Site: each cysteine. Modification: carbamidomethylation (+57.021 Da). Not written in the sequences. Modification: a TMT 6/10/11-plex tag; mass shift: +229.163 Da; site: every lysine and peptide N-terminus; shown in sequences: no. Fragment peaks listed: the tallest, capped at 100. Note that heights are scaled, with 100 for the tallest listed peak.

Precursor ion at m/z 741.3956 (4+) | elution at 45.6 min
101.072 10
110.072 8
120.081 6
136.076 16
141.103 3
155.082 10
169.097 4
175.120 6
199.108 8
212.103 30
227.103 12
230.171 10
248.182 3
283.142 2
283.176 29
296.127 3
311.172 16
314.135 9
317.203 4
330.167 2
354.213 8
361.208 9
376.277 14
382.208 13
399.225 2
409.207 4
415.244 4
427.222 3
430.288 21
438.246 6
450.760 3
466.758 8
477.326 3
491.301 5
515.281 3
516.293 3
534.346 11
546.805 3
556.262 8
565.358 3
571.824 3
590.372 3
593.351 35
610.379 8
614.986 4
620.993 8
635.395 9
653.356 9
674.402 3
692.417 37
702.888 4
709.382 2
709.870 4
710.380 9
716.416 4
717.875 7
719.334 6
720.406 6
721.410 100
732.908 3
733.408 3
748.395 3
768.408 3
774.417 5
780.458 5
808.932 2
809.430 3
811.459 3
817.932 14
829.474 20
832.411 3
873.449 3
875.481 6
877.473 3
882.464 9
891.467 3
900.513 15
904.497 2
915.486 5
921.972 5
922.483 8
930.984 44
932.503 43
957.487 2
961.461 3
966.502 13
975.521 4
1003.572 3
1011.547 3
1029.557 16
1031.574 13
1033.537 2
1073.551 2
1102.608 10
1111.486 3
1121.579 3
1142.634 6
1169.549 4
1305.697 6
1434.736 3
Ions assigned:
376.277	y1+
477.326	y2+
534.346	y3+
635.395	y4+
692.417	y5+
829.474	y6+
415.244	y6++
900.513	y7+
450.760	y7++
1029.557	y8+
515.281	y8++
1142.634	y9+
571.824	y9++
1305.697	y10+
653.356	y10++
1434.736	y11+
717.875	y11++
774.417	y12++
817.932	y13++
882.464	y14++
930.984	y15++
620.993	y15+++
966.502	y16++
1121.579	y20++
317.203	b1+
430.288	b2+
593.351	b3+
721.410	b4+
875.481	b6+
932.503	b7+
1031.574	b8+
1102.608	b9+
674.402	y5-H2O+
811.459	y6-H2O+
1011.547	y8-H2O+
808.932	y13-H2O++
809.430	y13-NH3++
873.449	y14-H2O++
921.972	y15-H2O++
957.487	y16-H2O++
915.486	b7-NH3+
565.358	a3+
141.103	internal AP-CO
155.082	internal PG
169.097	internal AP
199.108	internal PE-CO
212.103	internal PGG
227.103	internal PE
283.142	internal QPG
296.127	internal PES-H2O
311.172	internal PGGV
314.135	internal PES
330.167	internal ESL
382.208	internal PGGVA
427.222	internal PESL
556.262	internal PESLE
101.072	Imm-Q
110.072	Imm-H
136.076	Imm-Y
230.171	intact tag
Proposed sequence: SLYQPGGVAPESLEYIEAHGTGTK
Confidence in the match: almost certain, 99%
Other candidates: n/a
Modified residues: only the fixed ones | Formula: C127[13C]8H210N30[15N]2O42 | Calculated monoisotopic mass: 2961.5489 Da | Explained intensity: 78% | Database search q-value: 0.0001 | Protein match: Fatty acid synthase (Fasn, P12785) | Precursor neutral mass: 2961.553 Da | Residues the ladder does not order: P5-G6

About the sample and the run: The sample originates from Rattus norvegicus. Sample conditions: material: adenohypophysis; multiplexed conditions: negative control and GnRH (gonadorelin) treated. The protease used was trypsin. The measurements used Q Exactive HF as the mass spectrometer and HCD for fragmentation.